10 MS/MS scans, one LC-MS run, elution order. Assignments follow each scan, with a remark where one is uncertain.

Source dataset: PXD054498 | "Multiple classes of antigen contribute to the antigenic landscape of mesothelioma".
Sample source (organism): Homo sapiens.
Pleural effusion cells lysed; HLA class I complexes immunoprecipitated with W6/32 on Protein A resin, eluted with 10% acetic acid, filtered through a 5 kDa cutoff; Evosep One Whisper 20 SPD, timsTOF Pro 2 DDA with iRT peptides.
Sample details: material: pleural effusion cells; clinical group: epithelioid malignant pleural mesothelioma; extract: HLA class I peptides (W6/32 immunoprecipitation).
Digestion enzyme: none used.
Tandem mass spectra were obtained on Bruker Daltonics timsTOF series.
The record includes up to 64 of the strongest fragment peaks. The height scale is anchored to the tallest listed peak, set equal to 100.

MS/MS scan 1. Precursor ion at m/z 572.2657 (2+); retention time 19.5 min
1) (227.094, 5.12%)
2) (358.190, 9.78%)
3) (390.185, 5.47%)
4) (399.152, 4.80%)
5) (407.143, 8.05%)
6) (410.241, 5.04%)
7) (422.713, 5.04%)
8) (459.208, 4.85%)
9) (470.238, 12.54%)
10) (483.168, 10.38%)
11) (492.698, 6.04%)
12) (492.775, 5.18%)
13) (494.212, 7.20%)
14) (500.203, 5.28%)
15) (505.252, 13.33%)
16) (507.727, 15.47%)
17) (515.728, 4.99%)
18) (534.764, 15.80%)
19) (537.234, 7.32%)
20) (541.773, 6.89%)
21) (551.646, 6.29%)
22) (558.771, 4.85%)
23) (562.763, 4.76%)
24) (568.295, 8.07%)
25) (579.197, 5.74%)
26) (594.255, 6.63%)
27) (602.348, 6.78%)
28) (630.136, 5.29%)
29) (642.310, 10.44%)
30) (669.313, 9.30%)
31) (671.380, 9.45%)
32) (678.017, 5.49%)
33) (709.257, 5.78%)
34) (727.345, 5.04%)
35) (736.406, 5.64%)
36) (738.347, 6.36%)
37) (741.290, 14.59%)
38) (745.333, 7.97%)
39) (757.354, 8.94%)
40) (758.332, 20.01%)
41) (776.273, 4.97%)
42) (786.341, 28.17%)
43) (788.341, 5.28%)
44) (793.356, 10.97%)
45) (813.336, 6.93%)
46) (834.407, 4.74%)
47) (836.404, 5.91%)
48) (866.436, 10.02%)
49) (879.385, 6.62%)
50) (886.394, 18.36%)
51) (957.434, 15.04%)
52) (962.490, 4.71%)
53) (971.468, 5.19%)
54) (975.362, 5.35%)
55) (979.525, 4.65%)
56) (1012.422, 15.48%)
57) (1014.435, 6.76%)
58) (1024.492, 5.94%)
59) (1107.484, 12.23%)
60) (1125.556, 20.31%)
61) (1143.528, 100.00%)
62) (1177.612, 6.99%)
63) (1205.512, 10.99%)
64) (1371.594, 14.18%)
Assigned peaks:
358.190  y3
642.310  y5
757.354  y6
886.394  y7
786.341  b6
1012.422  b8
758.332  a6
1143.528  precursor
Candidate peptides:
  KEEDFHPEL | probable
Matched intensity: 33%

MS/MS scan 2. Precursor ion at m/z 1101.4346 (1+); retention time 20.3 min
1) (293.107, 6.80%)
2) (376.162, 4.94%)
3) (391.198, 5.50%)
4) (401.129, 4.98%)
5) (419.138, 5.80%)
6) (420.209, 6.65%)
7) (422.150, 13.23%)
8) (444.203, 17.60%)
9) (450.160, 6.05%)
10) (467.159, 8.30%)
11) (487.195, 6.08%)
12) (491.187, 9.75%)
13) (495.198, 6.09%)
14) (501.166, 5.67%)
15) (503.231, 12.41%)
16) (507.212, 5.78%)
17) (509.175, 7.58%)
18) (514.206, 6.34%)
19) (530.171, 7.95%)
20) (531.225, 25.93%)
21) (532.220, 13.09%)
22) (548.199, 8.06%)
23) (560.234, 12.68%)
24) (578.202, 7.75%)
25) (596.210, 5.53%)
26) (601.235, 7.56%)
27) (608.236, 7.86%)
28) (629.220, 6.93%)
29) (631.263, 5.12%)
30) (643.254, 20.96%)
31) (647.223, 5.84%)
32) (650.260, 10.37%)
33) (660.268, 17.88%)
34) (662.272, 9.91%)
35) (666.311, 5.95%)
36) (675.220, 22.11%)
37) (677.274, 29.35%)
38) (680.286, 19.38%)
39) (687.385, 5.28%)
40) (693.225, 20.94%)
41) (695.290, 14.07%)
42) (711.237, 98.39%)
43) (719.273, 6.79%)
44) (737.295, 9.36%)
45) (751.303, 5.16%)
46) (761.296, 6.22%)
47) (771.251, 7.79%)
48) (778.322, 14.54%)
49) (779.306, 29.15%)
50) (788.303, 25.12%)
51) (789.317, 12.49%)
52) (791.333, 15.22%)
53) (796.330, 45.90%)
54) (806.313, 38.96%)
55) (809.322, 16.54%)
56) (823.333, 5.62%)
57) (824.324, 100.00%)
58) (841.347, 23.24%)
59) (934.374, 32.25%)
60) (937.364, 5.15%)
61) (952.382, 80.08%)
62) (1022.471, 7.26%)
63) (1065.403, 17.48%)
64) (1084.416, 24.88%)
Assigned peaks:
391.198  y3
680.286  y6
809.322  y7
293.107  b2
422.150  b3
509.175  b4
596.210  b5
711.237  b6
824.324  b7
952.382  b8
662.272  y6-H2O
791.333  y7-H2O
491.187  b4-H2O
578.202  b5-H2O
693.225  b6-H2O
806.313  b7-H2O
934.374  b8-H2O
796.330  a7
1084.416  precursor-NH3
419.138  internal ESSD
444.203  internal SDLQ
Candidate peptides:
  YEESSDLQM | confident
Matched intensity: 55%

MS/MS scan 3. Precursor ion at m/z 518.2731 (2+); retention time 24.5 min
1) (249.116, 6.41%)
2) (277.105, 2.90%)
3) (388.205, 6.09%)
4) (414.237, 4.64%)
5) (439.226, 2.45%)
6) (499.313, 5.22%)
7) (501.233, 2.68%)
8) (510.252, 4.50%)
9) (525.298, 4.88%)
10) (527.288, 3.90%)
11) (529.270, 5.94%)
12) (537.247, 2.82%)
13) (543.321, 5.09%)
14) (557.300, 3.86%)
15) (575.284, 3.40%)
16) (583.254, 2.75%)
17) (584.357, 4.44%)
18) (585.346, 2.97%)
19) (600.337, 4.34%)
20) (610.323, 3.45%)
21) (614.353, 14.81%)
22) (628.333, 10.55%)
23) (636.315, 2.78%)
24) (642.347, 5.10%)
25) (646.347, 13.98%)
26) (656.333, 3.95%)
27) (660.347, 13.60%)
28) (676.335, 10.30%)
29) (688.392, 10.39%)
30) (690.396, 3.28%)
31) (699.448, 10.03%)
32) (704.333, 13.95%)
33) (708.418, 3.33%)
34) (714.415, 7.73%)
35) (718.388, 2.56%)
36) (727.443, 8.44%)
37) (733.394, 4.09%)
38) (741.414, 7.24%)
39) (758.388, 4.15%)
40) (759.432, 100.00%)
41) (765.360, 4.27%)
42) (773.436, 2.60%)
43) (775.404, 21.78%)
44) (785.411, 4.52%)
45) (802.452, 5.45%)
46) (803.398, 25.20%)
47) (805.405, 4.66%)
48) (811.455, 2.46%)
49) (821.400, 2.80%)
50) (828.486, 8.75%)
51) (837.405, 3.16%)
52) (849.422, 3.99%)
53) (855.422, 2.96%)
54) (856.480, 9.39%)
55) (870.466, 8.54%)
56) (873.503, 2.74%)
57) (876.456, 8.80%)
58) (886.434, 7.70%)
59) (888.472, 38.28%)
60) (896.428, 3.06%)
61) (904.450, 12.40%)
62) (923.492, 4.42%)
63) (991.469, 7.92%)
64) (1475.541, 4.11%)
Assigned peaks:
688.392  y6
759.432  y7
888.472  y8
575.284  b5
704.333  b6
803.398  b7
904.450  b8
600.337  y5-NH3
741.414  y7-H2O
870.466  y8-H2O
886.434  b8-H2O
676.335  a6
775.404  a7
876.456  a8
Candidate peptides:
  FEAAREVTL | confident
Matched intensity: 51%

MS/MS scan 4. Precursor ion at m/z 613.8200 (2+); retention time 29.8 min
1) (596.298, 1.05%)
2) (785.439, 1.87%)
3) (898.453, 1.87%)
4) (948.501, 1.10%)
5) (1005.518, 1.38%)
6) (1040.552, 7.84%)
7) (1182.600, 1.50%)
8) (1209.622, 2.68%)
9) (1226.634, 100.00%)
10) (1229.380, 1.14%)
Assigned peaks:
898.453  y7
785.439  b7-NH3
948.501  b8-NH3
1005.518  b9-NH3
1226.634  precursor
Candidate peptides:
  ATRGFIRYGW | possible

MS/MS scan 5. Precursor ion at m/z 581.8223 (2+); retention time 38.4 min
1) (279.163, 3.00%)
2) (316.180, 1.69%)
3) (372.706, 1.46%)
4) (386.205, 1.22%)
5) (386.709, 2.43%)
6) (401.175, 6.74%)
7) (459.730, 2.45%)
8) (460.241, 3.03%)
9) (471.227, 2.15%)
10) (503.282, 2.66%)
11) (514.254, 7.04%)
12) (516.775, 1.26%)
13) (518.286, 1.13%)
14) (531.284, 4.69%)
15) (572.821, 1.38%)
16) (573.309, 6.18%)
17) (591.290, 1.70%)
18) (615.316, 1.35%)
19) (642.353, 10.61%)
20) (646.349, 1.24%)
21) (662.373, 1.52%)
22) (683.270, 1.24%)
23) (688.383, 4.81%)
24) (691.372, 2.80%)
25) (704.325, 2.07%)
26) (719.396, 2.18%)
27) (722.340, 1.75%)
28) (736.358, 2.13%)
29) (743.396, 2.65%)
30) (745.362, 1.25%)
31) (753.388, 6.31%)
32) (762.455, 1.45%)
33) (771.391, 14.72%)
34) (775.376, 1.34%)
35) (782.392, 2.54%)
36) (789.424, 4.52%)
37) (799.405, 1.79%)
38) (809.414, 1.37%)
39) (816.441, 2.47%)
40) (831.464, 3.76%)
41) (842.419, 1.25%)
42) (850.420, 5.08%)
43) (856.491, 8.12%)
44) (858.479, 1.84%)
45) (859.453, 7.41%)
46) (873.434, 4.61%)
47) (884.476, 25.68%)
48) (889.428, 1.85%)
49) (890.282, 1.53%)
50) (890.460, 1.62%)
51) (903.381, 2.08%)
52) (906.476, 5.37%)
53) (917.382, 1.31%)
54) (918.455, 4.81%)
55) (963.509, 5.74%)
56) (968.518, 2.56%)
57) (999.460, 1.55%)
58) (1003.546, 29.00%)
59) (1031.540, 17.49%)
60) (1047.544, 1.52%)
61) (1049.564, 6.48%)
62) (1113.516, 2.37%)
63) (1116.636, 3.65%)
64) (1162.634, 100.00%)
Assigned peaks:
279.163  y2
762.455  y6
401.175  b3
514.254  b4
642.353  b5
771.391  b6
386.205  b6++
884.476  b7
1031.540  b8
503.282  y4-H2O
753.388  b6-H2O
743.396  a6
856.491  a7
1003.546  a8
572.821  precursor-H2O++
573.309  precursor-NH3++
1162.634  precursor
518.286  internal KELF
Candidate peptides:
  REDIKELFL | confident
Matched intensity: 66%

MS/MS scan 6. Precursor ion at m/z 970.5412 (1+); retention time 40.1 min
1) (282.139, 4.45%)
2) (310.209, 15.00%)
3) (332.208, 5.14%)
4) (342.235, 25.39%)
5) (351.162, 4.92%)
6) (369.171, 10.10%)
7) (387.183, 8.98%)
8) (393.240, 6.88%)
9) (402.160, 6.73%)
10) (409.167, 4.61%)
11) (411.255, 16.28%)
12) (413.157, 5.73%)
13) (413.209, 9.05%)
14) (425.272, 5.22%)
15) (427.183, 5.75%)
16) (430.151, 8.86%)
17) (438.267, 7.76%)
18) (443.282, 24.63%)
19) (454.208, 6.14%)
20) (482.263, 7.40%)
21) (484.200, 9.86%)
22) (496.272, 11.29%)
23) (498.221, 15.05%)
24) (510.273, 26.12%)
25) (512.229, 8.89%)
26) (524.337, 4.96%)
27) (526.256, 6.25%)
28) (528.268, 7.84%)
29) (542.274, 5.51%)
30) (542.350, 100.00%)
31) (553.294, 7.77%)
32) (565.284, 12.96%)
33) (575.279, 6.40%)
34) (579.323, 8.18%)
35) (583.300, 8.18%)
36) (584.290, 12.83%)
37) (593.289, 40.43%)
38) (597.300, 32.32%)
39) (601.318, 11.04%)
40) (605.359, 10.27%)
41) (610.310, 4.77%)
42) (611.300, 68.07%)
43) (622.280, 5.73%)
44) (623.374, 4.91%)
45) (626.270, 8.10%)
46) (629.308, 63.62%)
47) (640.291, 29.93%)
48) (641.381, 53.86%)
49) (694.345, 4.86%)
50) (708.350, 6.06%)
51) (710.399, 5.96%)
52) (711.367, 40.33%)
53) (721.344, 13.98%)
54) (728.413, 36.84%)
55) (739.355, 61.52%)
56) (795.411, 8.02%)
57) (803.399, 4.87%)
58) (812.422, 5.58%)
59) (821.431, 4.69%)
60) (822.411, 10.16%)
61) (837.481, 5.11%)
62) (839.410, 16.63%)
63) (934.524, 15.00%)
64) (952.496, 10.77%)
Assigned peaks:
342.235  y3
443.282  y4
641.381  y6
728.413  y7
629.308  b6
425.272  y4-H2O
623.374  y6-H2O
710.399  y7-H2O
611.300  b6-H2O
708.350  b7-H2O
821.431  b8-H2O
601.318  a6
387.183  internal SPTT
Candidate peptides:
  LESPTTPLL | confident
Matched intensity: 31%
Probable second peptide in the scan: GEDGAPLVTL, 1+, precursor 971.50. Ions: b5 430.151, y5 542.350, b7 640.291, b8 739.355

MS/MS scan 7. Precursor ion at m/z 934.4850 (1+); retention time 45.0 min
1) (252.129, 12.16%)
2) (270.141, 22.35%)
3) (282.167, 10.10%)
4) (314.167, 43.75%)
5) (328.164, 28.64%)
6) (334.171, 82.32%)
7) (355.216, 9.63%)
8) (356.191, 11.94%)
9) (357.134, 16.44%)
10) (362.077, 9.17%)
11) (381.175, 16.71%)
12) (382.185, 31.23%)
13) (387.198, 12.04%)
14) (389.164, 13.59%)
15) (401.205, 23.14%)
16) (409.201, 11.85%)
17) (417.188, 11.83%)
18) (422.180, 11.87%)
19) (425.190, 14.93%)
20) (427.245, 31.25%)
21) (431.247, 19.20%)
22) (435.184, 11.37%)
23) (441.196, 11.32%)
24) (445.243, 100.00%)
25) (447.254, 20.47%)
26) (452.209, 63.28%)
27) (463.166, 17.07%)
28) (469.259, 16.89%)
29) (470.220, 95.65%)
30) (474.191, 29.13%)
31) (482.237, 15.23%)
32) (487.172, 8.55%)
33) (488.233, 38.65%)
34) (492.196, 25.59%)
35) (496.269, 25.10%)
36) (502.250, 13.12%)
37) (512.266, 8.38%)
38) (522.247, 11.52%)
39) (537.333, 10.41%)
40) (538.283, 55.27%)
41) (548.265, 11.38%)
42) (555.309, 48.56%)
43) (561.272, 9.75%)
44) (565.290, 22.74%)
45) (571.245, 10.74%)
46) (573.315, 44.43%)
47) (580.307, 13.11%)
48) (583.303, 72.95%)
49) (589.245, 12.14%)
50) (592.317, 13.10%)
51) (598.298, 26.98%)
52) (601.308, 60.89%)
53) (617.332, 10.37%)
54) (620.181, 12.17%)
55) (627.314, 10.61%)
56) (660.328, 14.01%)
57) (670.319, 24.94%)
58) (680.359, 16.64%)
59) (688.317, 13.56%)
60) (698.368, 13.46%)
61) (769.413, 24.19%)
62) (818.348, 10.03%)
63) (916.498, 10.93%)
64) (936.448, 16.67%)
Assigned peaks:
334.171  y3
447.254  y4
314.167  b3
401.205  b4
488.233  b5
601.308  b6
698.368  b7
769.413  b8
470.220  b5-H2O
583.303  b6-H2O
680.359  b7-H2O
573.315  a6
916.498  precursor-H2O
417.188  internal ELSS
Candidate peptides:
  AELSSLPAF | confident
Matched intensity: 36%

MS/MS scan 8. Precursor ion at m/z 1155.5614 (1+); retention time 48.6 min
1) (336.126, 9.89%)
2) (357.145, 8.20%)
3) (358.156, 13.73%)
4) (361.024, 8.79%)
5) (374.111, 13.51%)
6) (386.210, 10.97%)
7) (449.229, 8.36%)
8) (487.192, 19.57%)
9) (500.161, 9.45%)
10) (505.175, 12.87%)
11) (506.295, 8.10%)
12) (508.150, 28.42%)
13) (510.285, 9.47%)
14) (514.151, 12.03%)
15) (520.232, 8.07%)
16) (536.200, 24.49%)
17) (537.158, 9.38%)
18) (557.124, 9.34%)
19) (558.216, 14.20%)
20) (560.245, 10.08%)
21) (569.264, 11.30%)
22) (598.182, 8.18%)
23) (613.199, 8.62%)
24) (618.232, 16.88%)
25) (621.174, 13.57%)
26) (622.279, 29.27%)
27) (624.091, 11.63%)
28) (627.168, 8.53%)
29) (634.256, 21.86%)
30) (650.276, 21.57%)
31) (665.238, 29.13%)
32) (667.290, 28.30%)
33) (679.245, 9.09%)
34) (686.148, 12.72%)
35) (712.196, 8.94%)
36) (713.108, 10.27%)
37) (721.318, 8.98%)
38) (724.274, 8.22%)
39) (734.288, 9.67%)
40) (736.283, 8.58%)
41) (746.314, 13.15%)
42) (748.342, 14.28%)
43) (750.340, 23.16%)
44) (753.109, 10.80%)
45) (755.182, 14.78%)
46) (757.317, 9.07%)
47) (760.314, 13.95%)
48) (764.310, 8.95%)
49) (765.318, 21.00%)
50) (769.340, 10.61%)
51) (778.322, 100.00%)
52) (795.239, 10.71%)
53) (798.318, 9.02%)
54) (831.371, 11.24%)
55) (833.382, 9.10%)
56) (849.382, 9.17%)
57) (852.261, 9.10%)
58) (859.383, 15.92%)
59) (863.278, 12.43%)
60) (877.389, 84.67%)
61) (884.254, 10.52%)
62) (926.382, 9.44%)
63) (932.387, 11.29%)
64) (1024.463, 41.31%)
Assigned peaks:
506.295  y4
358.156  b3
487.192  b4
650.276  b5
778.322  b6
877.389  b7
1024.463  b8
760.314  b6-H2O
859.383  b7-H2O
520.232  internal EYQV
536.200  internal DEYQ
Candidate peptides:
  IEDEYQVFL | probable
Matched intensity: 35%

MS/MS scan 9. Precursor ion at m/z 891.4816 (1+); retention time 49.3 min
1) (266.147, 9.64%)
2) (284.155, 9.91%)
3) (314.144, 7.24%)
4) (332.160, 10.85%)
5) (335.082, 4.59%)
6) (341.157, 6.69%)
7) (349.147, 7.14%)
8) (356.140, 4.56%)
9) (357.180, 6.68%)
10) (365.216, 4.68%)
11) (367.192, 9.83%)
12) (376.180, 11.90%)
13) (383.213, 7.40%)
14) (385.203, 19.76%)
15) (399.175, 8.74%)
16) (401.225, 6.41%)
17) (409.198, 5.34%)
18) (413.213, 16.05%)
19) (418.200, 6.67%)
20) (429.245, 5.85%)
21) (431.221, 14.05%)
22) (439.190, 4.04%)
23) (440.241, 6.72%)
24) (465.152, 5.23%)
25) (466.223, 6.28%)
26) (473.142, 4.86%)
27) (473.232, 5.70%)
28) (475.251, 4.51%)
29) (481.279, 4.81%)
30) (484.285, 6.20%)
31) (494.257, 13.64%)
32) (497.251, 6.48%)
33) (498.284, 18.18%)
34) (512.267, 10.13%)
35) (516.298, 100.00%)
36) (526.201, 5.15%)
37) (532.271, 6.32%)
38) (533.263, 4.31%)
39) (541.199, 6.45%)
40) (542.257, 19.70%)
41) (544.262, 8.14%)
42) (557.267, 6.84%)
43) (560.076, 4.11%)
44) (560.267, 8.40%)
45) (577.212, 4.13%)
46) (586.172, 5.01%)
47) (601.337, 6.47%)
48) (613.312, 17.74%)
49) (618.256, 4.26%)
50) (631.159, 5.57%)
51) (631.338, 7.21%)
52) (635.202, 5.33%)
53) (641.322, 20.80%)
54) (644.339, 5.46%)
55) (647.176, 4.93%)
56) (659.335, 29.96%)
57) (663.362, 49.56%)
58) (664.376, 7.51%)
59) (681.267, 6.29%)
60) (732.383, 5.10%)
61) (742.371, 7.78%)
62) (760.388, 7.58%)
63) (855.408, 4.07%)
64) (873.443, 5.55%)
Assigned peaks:
516.298  y5
663.362  y6
376.180  b3
473.232  b4
560.267  b5
659.335  b6
760.388  b7
401.225  y4-H2O
498.284  y5-H2O
542.257  b5-H2O
641.322  b6-H2O
742.371  b7-H2O
532.271  a5
631.338  a6
732.383  a7
873.443  precursor-H2O
266.147  internal PSV-H2O
284.155  internal PSV
314.144  internal FPS-H2O
332.160  internal FPS
385.203  internal PSVT
431.221  internal FPSV
664.376  y6 isotope
Candidate peptides:
  VEFPSVTL | likely
  DFLPSVTL | unlikely
Different peptides fit this precursor.

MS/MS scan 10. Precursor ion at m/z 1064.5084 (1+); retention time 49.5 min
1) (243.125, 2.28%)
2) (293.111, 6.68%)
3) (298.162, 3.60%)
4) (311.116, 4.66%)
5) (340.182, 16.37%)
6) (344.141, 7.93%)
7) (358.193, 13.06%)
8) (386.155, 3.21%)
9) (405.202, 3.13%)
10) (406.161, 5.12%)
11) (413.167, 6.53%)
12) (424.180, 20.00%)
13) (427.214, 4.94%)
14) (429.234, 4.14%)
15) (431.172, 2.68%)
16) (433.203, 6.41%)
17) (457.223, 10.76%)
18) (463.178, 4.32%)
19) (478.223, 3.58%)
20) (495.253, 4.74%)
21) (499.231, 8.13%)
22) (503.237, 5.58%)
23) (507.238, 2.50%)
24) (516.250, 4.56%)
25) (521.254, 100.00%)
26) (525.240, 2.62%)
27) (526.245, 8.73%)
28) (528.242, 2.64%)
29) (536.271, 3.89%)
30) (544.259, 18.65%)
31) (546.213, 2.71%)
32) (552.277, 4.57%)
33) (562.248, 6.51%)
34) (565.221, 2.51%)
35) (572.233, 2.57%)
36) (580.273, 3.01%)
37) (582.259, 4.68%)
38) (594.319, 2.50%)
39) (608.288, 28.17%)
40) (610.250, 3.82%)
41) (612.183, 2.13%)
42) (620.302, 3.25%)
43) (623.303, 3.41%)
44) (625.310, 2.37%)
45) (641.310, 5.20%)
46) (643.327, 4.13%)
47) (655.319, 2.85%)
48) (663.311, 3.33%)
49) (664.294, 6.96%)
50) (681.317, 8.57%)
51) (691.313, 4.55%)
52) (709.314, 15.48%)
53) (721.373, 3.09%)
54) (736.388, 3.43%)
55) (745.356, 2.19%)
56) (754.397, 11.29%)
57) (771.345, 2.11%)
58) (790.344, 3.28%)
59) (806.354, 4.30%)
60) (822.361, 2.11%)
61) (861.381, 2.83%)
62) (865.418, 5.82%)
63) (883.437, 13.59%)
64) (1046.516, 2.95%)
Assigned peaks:
311.116  y2
521.254  y4
608.288  y5
721.373  y6
344.141  b3
457.223  b4
544.259  b5
641.310  b6
754.397  b7
883.437  b8
293.111  y2-H2O
503.237  y4-H2O
526.245  b5-H2O
623.303  b6-H2O
736.388  b7-H2O
865.418  b8-H2O
429.234  a4
1046.516  precursor-H2O
340.182  internal PLE
427.214  internal SPLE
Candidate peptides:
  DLDLSPLEY | confident
Matched intensity: 56%